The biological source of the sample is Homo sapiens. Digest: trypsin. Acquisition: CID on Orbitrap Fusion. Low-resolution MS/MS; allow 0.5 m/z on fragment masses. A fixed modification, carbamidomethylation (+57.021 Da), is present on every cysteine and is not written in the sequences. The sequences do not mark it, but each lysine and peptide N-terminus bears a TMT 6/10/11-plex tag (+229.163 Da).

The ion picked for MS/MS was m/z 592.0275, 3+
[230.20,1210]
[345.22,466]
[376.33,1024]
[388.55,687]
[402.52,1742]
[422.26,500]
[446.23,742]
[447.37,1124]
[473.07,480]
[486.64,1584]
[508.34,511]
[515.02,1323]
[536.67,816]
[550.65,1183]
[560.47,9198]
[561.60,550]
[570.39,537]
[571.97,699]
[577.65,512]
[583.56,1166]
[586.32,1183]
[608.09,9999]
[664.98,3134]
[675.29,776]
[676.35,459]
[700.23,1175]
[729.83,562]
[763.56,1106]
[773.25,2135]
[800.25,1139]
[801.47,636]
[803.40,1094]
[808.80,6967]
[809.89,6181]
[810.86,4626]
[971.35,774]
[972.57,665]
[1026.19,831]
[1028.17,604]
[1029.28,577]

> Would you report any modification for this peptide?
No, nothing to report.

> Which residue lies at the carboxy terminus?
It is lysine (K).

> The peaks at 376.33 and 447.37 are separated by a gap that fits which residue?
Gap of 71.04 observed, consistent with residue mass 71.04 for alanine (A).

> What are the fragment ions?
376.33 [y1], 402.52 [y6++ or b3++], 446.23 [b2], 447.37 [y2], 515.02 [b6++], 550.65 [b7++], 560.47 [y3], 561.60 [y3 iso1], 586.32 [prec-H2O+++], 608.09 [b8++], 664.98 [y9++], 675.29 [y4], 700.23 [b10++], 803.40 [y6 or b3]

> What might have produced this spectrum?
SEKPAGADLAK - 99%

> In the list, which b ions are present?
b2, b6, b7, b8 and b10.

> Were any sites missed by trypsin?
No missed sites.